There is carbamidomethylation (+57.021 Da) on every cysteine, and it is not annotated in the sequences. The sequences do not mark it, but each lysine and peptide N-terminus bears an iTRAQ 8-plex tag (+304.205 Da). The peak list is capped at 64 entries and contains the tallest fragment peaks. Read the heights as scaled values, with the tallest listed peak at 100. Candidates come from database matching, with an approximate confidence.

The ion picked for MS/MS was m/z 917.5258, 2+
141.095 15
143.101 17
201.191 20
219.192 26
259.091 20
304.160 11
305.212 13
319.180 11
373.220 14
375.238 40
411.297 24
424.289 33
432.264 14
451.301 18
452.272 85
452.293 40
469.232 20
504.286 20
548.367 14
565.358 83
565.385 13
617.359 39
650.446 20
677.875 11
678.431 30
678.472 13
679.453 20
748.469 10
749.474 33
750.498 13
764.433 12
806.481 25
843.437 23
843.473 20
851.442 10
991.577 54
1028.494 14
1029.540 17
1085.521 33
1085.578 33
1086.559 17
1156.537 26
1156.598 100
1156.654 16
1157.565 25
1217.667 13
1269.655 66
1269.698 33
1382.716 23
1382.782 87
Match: FLIAGGGAPEIELSR (prob. 0.98)
Molecular formula: C76[13C]7H136N21[15N]O24
Calculated mass: 1833.0303 Da
Error: +3.7 ppm
Matched intensity: 52%
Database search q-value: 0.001
Precursor neutral mass: 1833.037 Da
Order taken from the database: G5-A8, P9-E10, L13-R15
Peak identities: y3 at 375.238, y4 at 504.286, y5 at 617.359, y7 at 843.473, y11 at 1085.578, y12 at 1156.598, y13 at 1269.698, y14 at 1382.782, b1 at 452.272, b2 at 565.358, b4 at 749.474, b8 at 991.577, b10 at 1217.667, a1 at 424.289, a3 at 650.446, PEIE internal at 469.232, intact tag at 305.212

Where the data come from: Sample origin: Arachis hypogaea. Conditions of this sample: run type: fraction series; material: shell; extract: high-pH reversed-phase peptide fraction; itraq channels: mixed treatment conditions. Peptides were generated by digestion with trypsin. Analysis was carried out on TripleTOF 5600.